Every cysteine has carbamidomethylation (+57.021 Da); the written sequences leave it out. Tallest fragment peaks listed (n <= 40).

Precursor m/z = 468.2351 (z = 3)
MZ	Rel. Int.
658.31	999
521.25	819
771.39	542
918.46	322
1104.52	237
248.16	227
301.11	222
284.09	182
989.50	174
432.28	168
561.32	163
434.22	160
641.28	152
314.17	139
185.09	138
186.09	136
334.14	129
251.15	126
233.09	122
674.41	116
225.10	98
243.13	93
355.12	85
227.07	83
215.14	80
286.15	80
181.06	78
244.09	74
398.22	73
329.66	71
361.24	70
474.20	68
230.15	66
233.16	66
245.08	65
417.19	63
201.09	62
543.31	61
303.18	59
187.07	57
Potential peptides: {"LGQDAFLHSMQR": "firm, 99%"}
Modifications: none
Precursor error: +0.8 ppm
Cleavages seen: 8 of 11
From protein: PDZ domain-containing protein (LMXM_12_1120, E9AP12)
Organism: Leishmania mexicana
Marked peaks:
186.09: GQ internal
187.07: DA internal
225.10: HS internal
244.09: QD internal
251.15: LH internal
286.15: y2-NH3
301.11: GQD internal
303.18: y2
329.66: y5(2+)
334.14: DAF internal
398.22: FLH internal
434.22: y3
521.25: y4
641.28: y5-NH3
658.31: y5
771.39: y6
918.46: y7
989.50: y8
1104.52: y9

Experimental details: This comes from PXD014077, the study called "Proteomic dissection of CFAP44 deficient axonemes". The sample analysed here came from Leishmania mexicana MHOM/GT/2001/U1103. Recorded for this sample: strain: MHOM/GT/2001/U1103 Cas9 T7; material: flagellar skeletons (axonemes) of promastigotes; genotype: parental (Cas9 T7); extract: detergent- and salt-insoluble flagellar skeleton fraction. The protein sample was treated with trypsin for digestion. The mass spectrometer used was Q Exactive, with HCD as the fragmentation method.